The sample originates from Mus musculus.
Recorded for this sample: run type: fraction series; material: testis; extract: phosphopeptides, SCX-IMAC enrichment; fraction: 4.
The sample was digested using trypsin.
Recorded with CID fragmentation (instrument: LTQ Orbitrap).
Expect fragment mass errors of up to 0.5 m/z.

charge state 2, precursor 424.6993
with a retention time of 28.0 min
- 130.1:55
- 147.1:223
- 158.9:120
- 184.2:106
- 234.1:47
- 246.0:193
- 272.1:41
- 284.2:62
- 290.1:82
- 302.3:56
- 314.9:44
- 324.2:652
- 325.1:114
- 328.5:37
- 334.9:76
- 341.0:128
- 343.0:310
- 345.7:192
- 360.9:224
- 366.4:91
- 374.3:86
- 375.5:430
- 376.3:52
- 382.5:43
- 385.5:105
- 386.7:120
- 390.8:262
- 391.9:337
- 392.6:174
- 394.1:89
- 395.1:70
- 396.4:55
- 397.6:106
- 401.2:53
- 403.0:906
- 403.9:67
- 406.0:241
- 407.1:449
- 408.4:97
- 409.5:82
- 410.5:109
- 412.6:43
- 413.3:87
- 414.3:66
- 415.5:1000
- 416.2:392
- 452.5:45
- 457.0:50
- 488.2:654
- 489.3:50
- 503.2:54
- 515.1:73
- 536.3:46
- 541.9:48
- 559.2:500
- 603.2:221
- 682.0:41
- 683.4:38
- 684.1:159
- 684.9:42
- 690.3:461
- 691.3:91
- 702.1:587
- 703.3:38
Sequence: [Carbamyl]-DMANQVK
Match confidence: 80%
Neutral mass: 847.384 Da
Peak labels: 415.5 = prec-H2O 2+, 488.2 = y4, 702.1 = b6, 559.2 = y5, 690.3 = y6, 343.0 = b3-H2O, 360.9 = b3, 147.1 = y1, 603.2 = b5, 246.0 = y2, 345.7 = y6 2+, 158.9 = b1, 691.3 = y6 isotope, 290.1 = b2, 130.1 = y1-NH3, 457.0 = b4-H2O, 489.3 = y4 isotope, 703.3 = b6 isotope